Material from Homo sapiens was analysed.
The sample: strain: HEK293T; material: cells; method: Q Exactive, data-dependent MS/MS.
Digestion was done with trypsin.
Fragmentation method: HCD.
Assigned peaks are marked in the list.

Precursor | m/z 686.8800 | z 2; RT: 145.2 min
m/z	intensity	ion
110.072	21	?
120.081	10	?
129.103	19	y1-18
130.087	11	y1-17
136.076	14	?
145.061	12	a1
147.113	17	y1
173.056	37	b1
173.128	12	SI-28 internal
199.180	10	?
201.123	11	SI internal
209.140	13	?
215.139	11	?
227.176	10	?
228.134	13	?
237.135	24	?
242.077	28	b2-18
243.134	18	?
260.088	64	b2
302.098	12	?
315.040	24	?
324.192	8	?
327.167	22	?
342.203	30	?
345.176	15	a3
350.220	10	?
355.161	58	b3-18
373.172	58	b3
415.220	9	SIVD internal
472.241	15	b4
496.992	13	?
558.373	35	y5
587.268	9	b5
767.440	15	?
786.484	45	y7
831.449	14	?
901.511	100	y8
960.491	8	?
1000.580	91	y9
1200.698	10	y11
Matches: {"[Carbamyl]-ESIVDVEGVVRK": "90%"}
Formula: C58H101N17O21; Error: +7.0 ppm; Observed mass: 1371.745 Da